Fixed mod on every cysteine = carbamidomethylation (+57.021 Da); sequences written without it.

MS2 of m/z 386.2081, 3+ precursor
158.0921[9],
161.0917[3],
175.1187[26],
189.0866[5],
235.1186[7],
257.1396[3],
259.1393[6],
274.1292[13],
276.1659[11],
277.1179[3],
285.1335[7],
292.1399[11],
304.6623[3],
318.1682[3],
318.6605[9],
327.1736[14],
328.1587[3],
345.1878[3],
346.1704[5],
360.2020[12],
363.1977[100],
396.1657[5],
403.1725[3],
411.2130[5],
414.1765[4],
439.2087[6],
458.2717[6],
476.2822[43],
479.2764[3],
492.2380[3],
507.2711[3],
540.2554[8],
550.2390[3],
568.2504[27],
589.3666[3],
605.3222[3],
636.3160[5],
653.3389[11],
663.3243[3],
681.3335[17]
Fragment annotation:
158.0921: y1-NH3
161.0917: int. ST-CO
175.1187: y1
189.0866: int. ST
235.1186: int. PH
257.1396: int. HF-CO
259.1393: y2-NH3
274.1292: b3-H2O
276.1659: y2
277.1179: int. FE
285.1335: int. HF
292.1399: b3
345.1878: y3-H2O
346.1704: y3-NH3
363.1977: y3
396.1657: int. HFE-H2O
411.2130: a4
414.1765: int. HFE
439.2087: b4
458.2717: y4-H2O
476.2822: y4
540.2554: a5
550.2390: b5-H2O
568.2504: b5
589.3666: y5
653.3389: a6
663.3243: b6-H2O
681.3335: b6
Possible peptides: {"GPHFEILSTR": "very strong"}
Monoisotopic mass: 1155.6037 Da; Matched intensity: 85%; Bond coverage: 7 of 9; Protein match: 3-oxoacyl-[acyl-carrier-protein] synthase III (fabH-1, Q5LUY4); Species: Ruegeria pomeroyi; Precursor neutral mass: 1155.602 Da; Order taken from the database: G1-H3

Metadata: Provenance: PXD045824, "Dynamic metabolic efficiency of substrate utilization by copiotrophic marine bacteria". The study covers Alteromonas macleodii and Ruegeria pomeroyi DSS-3. Sample details: strain: DSS-3; material: cells; medium: acetate. The proteins were cleaved with trypsin. Measured on Orbitrap Fusion.